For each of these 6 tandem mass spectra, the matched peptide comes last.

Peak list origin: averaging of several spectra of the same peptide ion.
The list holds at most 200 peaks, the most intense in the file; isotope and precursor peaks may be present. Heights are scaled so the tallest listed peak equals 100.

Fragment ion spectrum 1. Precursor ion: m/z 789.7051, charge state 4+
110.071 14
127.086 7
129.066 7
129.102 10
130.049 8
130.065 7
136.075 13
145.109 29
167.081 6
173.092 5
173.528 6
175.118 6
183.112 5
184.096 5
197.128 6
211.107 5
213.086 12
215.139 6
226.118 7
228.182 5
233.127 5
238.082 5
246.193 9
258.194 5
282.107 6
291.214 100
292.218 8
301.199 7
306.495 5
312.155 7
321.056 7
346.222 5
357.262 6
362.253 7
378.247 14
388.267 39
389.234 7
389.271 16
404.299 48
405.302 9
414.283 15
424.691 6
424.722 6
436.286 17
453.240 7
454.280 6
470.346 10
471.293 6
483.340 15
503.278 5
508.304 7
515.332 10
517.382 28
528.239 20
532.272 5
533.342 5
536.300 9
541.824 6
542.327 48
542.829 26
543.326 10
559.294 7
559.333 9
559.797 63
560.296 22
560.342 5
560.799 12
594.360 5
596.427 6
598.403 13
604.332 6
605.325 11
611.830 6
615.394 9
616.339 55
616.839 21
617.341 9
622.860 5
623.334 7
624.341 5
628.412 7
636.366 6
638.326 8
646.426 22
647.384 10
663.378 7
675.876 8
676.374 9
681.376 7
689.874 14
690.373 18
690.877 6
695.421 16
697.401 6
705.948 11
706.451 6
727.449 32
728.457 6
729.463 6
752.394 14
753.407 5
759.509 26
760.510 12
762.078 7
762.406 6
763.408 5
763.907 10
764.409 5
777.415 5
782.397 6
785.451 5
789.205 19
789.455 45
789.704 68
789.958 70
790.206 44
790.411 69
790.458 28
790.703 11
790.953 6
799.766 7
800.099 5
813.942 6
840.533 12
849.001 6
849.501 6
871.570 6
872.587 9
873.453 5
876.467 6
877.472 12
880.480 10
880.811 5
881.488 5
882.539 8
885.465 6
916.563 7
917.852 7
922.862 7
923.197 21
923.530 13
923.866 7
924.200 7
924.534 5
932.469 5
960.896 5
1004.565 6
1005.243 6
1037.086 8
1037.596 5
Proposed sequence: [+144.1021]-MLPLK[+144.1021]PDYNVGNDK[+144.1021]EHILELIK[+144.1021] [99%]
Mods: an iTRAQ 4-plex tag on the N-terminus, an iTRAQ 4-plex tag on K5, an iTRAQ 4-plex tag on K14 and an iTRAQ 4-plex tag on K22
Calculated mass: 3154.7911 Da
Interpreted peaks:
110.071 imm. H
136.075 imm. Y
145.109 cleaved tag
291.214 y1
292.218 y1 iso1
389.234 b2
404.299 y2
405.302 y2 iso1
436.286 b5++
483.340 int PLK[+144.1021]
517.382 y3
542.327 b7++
542.829 b7++ iso1
543.326 b7++ iso2
559.294 int GNDK[+144.1021]
596.427 int LPLK[+144.1021]
628.412 y4-H2O
646.426 y4
695.421 int PLK[+144.1021]PD
705.948 y9++
706.451 y9++ iso1
759.509 y5
760.510 y5 iso1
762.078 b16+++
762.406 b16+++ iso1
785.451 p-NH3++++
789.704 p++++
789.958 p++++ iso1
790.206 p++++ iso2
790.458 p++++ iso3
799.766 b17+++
800.099 b17+++ iso1
849.001 y12++
849.501 y12++ iso1
871.570 b5
872.587 y6
873.453 b13++
880.480 b19+++
880.811 b19+++ iso1
923.197 y20+++
923.530 y20+++ iso1
923.866 y20+++ iso2
924.200 y20+++ iso3
960.896 y21+++
1037.086 y15++
1037.596 y15++ iso1

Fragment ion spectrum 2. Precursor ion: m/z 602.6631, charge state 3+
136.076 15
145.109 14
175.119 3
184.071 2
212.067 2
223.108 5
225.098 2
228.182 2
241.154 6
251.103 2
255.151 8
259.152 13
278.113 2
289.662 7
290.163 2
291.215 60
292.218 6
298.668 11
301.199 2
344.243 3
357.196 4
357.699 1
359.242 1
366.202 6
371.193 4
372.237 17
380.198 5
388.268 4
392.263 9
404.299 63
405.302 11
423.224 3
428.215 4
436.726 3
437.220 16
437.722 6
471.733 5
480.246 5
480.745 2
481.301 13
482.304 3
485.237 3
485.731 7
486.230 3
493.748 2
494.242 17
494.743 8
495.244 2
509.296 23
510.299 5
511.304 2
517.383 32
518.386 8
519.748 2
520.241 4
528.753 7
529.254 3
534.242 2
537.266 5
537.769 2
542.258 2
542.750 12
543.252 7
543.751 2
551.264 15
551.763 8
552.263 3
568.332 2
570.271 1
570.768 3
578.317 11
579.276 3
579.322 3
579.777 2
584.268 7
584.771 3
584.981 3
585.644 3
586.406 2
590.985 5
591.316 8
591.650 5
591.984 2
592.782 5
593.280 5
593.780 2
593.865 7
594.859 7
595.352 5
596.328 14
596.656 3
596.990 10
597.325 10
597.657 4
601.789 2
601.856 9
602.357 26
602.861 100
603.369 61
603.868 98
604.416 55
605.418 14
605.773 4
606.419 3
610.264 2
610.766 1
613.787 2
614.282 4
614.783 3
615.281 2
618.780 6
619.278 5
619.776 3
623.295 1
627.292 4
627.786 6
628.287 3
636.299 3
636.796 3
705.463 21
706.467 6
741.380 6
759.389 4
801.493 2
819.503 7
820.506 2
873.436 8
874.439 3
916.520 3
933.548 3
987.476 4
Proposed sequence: [+144.1021]-NIHSYNNNTSLLK[+144.1021] [99%]
Mods: an iTRAQ 4-plex tag on the N-terminus and an iTRAQ 4-plex tag on K13
Calculated mass: 1804.9675 Da
Interpreted peaks:
136.076 imm. Y
145.109 cleaved tag
223.108 int SY-CO
225.098 int HS
251.103 int SY
255.151 b3++
259.152 b1
278.113 int YN
289.662 b4-H2O++
290.163 b4-H2O++ iso1
291.215 y1
292.218 y1 iso1
298.668 b4++
344.243 a2
371.193 b5-H2O++
372.237 b2
380.198 b5++
404.299 y2
405.302 y2 iso1
428.215 b6-H2O++
437.220 b6++
437.722 b6++ iso1
481.301 a3
482.304 a3 iso1
485.237 b7-H2O++
485.731 b7-NH3++
486.230 b7-NH3++ iso1
494.242 b7++
494.743 b7++ iso1
495.244 b7++ iso2
509.296 b3
510.299 b3 iso1
511.304 b3 iso2
517.383 y3
518.386 y3 iso1
542.258 b8-H2O++
542.750 b8-NH3++
543.252 b8-NH3++ iso1
543.751 b8-NH3++ iso2
551.264 b8++
551.763 b8++ iso1
552.263 b8++ iso2
568.332 a4
578.317 b4-H2O
579.322 b4-H2O iso1
586.406 y4-H2O
592.782 b9-H2O++
593.280 b9-H2O++ iso1
593.780 b9-H2O++ iso2
596.328 b4
596.990 p-NH3+++
597.325 p-NH3+++ iso1
597.657 p-NH3+++ iso2
604.416 y4
605.418 y4 iso1
606.419 y4 iso2
636.299 b10-H2O++
636.796 b10-NH3++
705.463 y5
706.467 y5 iso1
741.380 b5-H2O
759.389 b5
801.493 y6-H2O
819.503 y6
820.506 y6 iso1
873.436 b6
874.439 b6 iso1
916.520 y7-NH3
933.548 y7
987.476 b7

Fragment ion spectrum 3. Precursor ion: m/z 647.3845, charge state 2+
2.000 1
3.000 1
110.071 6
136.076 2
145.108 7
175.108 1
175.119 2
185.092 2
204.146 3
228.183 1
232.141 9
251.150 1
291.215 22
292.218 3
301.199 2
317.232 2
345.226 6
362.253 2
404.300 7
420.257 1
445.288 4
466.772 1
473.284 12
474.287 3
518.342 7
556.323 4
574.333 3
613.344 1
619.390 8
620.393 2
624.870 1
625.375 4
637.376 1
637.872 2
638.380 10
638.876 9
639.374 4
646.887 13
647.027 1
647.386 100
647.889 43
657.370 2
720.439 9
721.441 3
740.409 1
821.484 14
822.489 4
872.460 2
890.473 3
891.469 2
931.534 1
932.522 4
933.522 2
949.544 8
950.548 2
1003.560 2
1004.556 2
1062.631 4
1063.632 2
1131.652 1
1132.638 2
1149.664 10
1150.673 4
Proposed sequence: [+144.1021]-SIQTTTNIK[+144.1021] [99%]
Mods: an iTRAQ 4-plex tag on the N-terminus and an iTRAQ 4-plex tag on K9
Calculated mass: 1292.7544 Da
Interpreted peaks:
145.108 cleaved tag
204.146 a1
232.141 b1
291.215 y1
292.218 y1 iso1
317.232 a2
345.226 b2
404.300 y2
445.288 a3
473.284 b3
474.287 b3 iso1
518.342 y3
556.323 b4-H2O
574.333 b4
619.390 y4
620.393 y4 iso1
638.380 p-H2O++
638.876 p-H2O++ iso1
639.374 p-H2O++ iso2
647.386 p++
647.889 p++ iso1
657.370 b5-H2O
720.439 y5
721.441 y5 iso1
821.484 y6
822.489 y6 iso1
872.460 b7-H2O
890.473 b7
891.469 b7 iso1
931.534 y7-H2O
932.522 y7-NH3
933.522 y7-NH3 iso1
949.544 y7
950.548 y7 iso1
1003.560 b8
1004.556 b8 iso1
1062.631 y8
1063.632 y8 iso1

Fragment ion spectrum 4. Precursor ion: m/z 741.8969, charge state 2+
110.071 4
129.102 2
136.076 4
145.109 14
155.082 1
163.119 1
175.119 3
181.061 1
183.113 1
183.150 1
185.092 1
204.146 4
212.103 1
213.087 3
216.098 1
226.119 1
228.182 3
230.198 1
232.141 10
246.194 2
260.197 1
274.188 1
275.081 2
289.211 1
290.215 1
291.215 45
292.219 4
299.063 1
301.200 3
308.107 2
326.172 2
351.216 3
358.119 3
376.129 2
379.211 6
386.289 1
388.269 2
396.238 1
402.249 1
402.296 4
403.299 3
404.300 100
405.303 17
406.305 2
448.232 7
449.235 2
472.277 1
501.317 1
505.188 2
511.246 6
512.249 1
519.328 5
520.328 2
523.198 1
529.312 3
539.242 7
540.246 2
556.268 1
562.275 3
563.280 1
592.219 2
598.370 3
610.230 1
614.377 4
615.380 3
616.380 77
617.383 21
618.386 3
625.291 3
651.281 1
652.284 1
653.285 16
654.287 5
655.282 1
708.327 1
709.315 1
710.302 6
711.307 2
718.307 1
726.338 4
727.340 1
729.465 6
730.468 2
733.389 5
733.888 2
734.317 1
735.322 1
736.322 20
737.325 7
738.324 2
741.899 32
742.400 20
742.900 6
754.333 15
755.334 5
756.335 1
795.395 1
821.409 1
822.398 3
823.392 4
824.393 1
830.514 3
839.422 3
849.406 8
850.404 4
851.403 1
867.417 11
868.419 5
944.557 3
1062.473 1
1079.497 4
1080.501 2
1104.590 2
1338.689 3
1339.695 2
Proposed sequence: [+144.1021]-SFC[+57.0215]NTIPDIK[+144.1021] [99%]
Mods: an iTRAQ 4-plex tag on the N-terminus, carbamidomethylation on C3 and an iTRAQ 4-plex tag on K10
Calculated mass: 1481.7792 Da
Interpreted peaks:
145.109 cleaved tag
185.092 int PD-CO
204.146 a1
213.087 int PD
216.098 int NT
232.141 b1
274.188 y1-NH3
275.081 int C[+57.0215]N
291.215 y1
292.219 y1 iso1
308.107 int FC[+57.0215]
326.172 int IPD
351.216 a2
358.119 int C[+57.0215]NT-H2O
376.129 int C[+57.0215]NT
379.211 b2
386.289 y2-H2O
404.300 y2
405.303 y2 iso1
406.305 y2 iso2
501.317 y3-H2O
511.246 a3
512.249 a3 iso1
519.328 y3
520.328 y3 iso1
523.198 int FC[+57.0215]NT
539.242 b3
540.246 b3 iso1
598.370 y4-H2O
616.380 y4
617.383 y4 iso1
618.386 y4 iso2
625.291 a4
653.285 b4
654.287 b4 iso1
655.282 b4 iso2
726.338 a5
727.340 a5 iso1
729.465 y5
730.468 y5 iso1
733.389 p-NH3++
733.888 p-NH3++ iso1
736.322 b5-H2O
737.325 b5-H2O iso1
738.324 b5-H2O iso2
741.899 p++
742.400 p++ iso1
742.900 p++ iso2
754.333 b5
755.334 b5 iso1
756.335 b5 iso2
830.514 y6
839.422 a6
849.406 b6-H2O
850.404 b6-H2O iso1
851.403 b6-H2O iso2
867.417 b6
868.419 b6 iso1
944.557 y7
1062.473 b8-NH3
1079.497 b8
1080.501 b8 iso1
1104.590 y8

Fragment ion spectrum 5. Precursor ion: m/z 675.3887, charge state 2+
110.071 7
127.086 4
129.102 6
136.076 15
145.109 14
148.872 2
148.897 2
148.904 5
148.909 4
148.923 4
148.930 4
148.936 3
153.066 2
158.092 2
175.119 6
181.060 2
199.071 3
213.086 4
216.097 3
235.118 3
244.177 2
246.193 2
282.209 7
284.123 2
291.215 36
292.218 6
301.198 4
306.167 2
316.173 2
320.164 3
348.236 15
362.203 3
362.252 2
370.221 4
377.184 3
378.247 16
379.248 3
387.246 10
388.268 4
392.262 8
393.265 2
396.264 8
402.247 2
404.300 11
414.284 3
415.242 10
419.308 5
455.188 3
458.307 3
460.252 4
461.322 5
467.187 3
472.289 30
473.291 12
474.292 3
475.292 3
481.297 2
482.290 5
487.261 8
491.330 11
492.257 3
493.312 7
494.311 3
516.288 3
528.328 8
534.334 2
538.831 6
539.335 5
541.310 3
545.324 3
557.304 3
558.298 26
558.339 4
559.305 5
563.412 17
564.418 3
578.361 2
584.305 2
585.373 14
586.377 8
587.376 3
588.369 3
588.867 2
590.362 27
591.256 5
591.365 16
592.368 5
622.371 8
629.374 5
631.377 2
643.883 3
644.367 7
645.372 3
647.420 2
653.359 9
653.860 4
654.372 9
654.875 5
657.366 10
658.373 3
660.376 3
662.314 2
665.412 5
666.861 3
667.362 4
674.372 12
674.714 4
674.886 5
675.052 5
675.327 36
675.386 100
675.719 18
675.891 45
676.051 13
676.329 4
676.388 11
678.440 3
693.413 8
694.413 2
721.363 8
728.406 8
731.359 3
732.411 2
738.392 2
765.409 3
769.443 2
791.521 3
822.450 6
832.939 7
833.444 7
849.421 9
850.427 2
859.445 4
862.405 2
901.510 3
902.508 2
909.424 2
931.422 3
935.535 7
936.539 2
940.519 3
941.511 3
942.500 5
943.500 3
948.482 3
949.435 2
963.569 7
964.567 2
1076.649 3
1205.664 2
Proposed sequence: [+144.1021]-NGVLEAMISK[+144.1021] [99%]
Mods: an iTRAQ 4-plex tag on the N-terminus and an iTRAQ 4-plex tag on K10
Calculated mass: 1348.7628 Da
Interpreted peaks:
145.109 cleaved tag
291.215 y1
292.218 y1 iso1
316.173 b2
378.247 y2
379.248 y2 iso1
387.246 a3
415.242 b3
491.330 y3
528.328 b4
622.371 y4
629.374 a5
657.366 b5
658.373 b5 iso1
675.386 p++
675.891 p++ iso1
676.388 p++ iso2
693.413 y5
694.413 y5 iso1
728.406 b6
822.450 y6
859.445 b7
935.535 y7
936.539 y7 iso1

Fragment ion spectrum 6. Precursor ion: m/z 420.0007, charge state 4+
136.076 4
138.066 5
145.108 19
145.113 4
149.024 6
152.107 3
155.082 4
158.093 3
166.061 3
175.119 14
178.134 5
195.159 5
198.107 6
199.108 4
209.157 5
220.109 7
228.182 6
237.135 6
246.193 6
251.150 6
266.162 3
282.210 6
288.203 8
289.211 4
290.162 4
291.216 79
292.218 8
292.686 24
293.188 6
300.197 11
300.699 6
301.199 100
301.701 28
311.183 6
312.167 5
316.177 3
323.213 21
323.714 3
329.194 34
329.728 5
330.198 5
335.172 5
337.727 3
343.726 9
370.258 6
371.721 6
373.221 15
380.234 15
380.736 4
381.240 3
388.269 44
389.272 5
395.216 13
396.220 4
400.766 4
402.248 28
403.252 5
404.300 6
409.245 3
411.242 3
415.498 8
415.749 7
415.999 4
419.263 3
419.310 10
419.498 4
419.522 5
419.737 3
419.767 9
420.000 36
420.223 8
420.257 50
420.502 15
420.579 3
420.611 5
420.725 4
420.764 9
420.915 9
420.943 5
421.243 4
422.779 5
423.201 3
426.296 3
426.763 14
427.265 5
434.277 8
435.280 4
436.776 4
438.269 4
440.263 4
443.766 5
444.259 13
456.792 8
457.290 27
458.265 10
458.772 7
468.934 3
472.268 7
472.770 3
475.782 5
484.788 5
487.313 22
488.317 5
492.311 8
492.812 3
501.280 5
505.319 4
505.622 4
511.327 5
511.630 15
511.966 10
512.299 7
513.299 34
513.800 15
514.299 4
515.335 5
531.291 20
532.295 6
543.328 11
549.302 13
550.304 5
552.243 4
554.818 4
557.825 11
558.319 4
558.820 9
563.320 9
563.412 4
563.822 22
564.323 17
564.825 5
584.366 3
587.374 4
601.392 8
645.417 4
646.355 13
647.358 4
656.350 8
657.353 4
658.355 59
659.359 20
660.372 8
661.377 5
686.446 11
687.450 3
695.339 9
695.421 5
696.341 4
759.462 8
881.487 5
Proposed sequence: [+144.1021]-RHLTGEFEK[+144.1021]K[+144.1021] [99%]
Mods: an iTRAQ 4-plex tag on the N-terminus, an iTRAQ 4-plex tag on K9 and an iTRAQ 4-plex tag on K10
Calculated mass: 1675.9735 Da
Interpreted peaks:
145.108 cleaved tag
282.210 y2++
291.216 y1
292.218 y1 iso1
337.727 y3-H2O++
415.498 p-H2O++++
415.749 p-NH3++++
415.999 p-NH3++++ iso1
420.000 p++++
420.257 p++++ iso1
420.502 p++++ iso2
438.269 b2
475.782 y5-H2O++
484.788 y5++
513.299 y6++
513.800 y6++ iso1
514.299 y6++ iso2
554.818 y7-H2O++
563.412 y2
563.822 y7++
564.323 y7++ iso1
564.825 y7++ iso2

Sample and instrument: Sample source (organism): Plasmodium falciparum. MS/MS fragmentation: HCD.